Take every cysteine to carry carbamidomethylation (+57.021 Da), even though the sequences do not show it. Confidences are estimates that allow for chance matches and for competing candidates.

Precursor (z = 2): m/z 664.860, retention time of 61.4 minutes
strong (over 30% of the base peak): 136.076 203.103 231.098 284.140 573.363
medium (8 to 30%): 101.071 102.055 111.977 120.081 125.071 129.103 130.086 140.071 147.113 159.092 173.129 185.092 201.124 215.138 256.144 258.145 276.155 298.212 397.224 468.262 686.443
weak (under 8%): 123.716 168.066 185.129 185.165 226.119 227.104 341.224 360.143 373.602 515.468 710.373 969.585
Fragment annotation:
147.113: y(1) +K
276.155: y(2) +E
573.363: y(5) +ALI
686.443: y(6) +I
969.585: y(8) +PW
231.098: b(2) +TE
360.143: b(3) +E
129.103: y(1)-H2O
130.086: y(1)-NH3
258.145: y(2)-H2O
203.103: a(2)
185.129: int(IA)
227.104: int(EP)
256.144: int(PW-CO)
284.140: int(PW)
298.212: int(IAL)
397.224: int(PWI)
468.262: int(PWIA)
102.055: E immonium
159.092: W immonium
Candidates:
1. TEEPWIALIEK (near certain)
Modified residues: none
Molecular formula: C62H97N13O19
Theoretical neutral mass: 1327.7024 Da
Explained intensity: 68%
Bonds covered: 6 of 10
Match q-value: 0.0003
Precursor neutral mass: 1327.705 Da
Order taken from the database: T1-E2, P4-W5, A7-I9

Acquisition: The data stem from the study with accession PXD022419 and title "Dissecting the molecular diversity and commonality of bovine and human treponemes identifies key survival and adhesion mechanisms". Recorded for this sample: organism: Treponema pedis; material: cell pellet. Cleaved with trypsin. The spectra were recorded on Q Exactive.